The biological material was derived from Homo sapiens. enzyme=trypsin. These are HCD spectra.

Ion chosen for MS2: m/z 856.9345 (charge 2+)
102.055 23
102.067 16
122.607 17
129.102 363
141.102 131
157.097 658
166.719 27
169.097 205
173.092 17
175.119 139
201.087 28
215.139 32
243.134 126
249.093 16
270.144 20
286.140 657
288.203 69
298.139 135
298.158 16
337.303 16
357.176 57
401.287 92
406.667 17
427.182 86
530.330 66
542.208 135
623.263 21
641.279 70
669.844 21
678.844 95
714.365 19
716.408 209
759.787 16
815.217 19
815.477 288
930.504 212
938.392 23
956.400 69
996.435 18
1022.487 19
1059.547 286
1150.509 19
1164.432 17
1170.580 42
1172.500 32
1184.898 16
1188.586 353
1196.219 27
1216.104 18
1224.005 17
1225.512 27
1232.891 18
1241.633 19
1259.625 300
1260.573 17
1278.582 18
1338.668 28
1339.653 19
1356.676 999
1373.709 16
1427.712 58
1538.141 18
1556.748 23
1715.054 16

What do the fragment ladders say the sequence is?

With a charge of 2+, the precursor at m/z 856.9345 amounts to 1711.854 Da as a neutral molecule.

Reading from the C-terminal end, the y series starts at water plus a proton (19.018):
y1 175.119: +156.101 = R
y2 288.203: +113.084 = L/I
y3 401.287: +113.084 = L/I
y4 530.330: +129.043 = E
y5 716.408: +186.078 = W
y6 815.477: +99.069 = V
y7 930.504: +115.027 = D
y8 1059.547: +129.043 = E
y9 1188.586: +129.039 = E
y10 1259.625: +71.039 = A
y11 1356.676: +97.051 = P
y12 1427.712: +71.036 = A
y13 1556.748: +129.036 = E
The gap from the last y ion to the whole peptide (MH+) is 156.11, which corresponds to possibly R

b ladder as read from the N-terminus, with a proton (1.007) as the base:
b(n) 157.097: +156.090 = possibly R, or G + V (order not shown)
b(n) 286.140: +129.043 = E
b(n) 357.176: +71.036 = A

Putting the steps together: [156.090 Da]EAPAEEDVWELLR. This is not a full sequence. Mass does not tell L from I, so L stands for either.

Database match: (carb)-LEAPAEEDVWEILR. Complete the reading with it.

156.090: (carb)-L, 156.090 by calculation
The peptide's calculated mass is 1711.842 Da.

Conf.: 99%
Annotated peaks:
immonium E 102.06
a1 129.10
internal AP-CO 141.10
b1 157.10
internal AP 169.10
internal EA-CO 173.09
y1 175.12
internal EA 201.09
internal EI-CO 215.14
internal EI 243.13
b2 286.14
y2 288.20
internal EAP 298.14
b3 357.18
y3 401.29
internal PAEE 427.18
y4 530.33
internal PAEED 542.21
internal PAEEDV 641.28
y11-H2O(2+) 669.84
y11(2+) 678.84
y12(2+) 714.37
y5 716.41
y6 815.48
y7 930.50
y8 1059.55
y9-H2O 1170.58
y9 1188.59
y10 1259.63
y11-H2O 1338.67
y11-NH3 1339.65
y11 1356.68
y12 1427.71
y13 1556.75